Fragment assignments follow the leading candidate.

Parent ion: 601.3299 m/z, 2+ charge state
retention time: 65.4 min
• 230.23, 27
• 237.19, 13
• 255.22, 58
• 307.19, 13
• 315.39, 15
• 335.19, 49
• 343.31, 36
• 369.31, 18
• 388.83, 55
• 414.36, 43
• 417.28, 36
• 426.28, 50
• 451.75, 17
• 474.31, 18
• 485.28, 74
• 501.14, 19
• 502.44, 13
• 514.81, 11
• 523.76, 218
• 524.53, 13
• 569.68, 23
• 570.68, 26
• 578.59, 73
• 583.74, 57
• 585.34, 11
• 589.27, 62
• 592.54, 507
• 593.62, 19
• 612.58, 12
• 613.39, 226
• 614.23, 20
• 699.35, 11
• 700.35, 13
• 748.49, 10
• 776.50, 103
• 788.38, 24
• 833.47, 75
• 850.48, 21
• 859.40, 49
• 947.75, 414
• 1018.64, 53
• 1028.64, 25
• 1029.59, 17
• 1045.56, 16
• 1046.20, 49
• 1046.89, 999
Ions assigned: 255.22 y2, 343.31 b1, 414.36 b2, 426.28 y4, 485.28 b3, 589.27 y5, 592.54 p-H2O^2, 613.39 b4, 614.23 b4 iso1, 776.50 b5, 788.38 y7, 833.47 b6, 859.40 y8, 1018.64 a8, 1028.64 b8-H2O
Proposed peptide: (tmt)-LAAQYGNVH [firm]
Modifications: a TMT 6/10/11-plex tag on the N-terminus; Protein match: Formimidoyltransferase-cyclodeaminase (PAPYR_10839, A0ABQ8U6W1); Neutral mass: 1200.645 Da; Cleavage: one end was not made by the enzyme; Order not shown by the fragments: V8-H9

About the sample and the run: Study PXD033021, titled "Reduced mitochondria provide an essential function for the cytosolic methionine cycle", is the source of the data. The sample was sourced from Paratrimastix pyriformis. Recorded for this sample: material: cells; tmt channels: differential centrifugation subcellular fractions (LOPIT). The peptides come from proteins digested with trypsin. Spectra were acquired by CID fragmentation; the instrument was Orbitrap Fusion. Fragment tolerance: 0.5 m/z.